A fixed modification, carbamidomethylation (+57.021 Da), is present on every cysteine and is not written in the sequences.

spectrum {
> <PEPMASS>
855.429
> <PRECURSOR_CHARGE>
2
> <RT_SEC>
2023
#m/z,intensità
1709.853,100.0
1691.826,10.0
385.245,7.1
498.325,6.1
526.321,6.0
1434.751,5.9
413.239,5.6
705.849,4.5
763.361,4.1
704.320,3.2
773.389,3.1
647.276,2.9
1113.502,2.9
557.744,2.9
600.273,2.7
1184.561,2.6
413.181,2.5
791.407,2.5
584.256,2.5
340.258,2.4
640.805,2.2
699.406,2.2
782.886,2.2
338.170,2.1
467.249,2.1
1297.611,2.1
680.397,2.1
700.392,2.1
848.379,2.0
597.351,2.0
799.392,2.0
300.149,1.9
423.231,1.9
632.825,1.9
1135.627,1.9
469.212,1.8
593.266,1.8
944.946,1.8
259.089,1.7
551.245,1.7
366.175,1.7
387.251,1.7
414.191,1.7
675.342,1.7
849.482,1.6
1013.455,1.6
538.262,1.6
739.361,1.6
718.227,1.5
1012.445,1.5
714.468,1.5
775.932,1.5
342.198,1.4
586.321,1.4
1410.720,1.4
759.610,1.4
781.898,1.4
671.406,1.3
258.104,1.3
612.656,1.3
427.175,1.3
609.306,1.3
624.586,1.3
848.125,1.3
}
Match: LADLLATHDIAYHQE
Confidence: near certain, 99%
Elemental formula: C76H116N20O25
Bond coverage: 10 of 14
Source protein: DNA ligase (ligA, B8H5Y7)
Taxon: Caulobacter vibrioides
Observed mass: 1708.843 Da
Specificity: one end was not made by the enzyme
Order not shown by the fragments: L1-A2, H8-I10, A11-Y12
Peak assignments: {"y_2-H2O": 258.104, "y_2-NH3": 259.089, "int(HDI)": 366.175, "a_4": 385.245, "y_3": 413.181, "b_4": 413.239, "int(LATH)": 423.231, "a_5": 498.325, "b_5": 526.321, "y_10-NH3^2": 584.256, "b_6": 597.351, "y_11-NH3^2": 640.805, "y_5": 647.276, "b_7-H2O": 680.397, "y_12^2": 705.849, "y_13^2": 763.361, "b_14-NH3^2": 773.389, "b_14^2": 781.898, "y_8": 1012.445, "y_8 13C": 1013.455, "y_9": 1113.502, "y_11": 1297.611, "y_12": 1410.720, "b_13": 1434.751, "p": 1709.853}

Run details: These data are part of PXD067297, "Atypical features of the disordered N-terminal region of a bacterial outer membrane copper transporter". Organism: Caulobacter vibrioides NA1000. Sample conditions: strain: NA1000; medium: PYE. Digestion was done with trypsin. Instrument of acquisition: timsTOF Pro.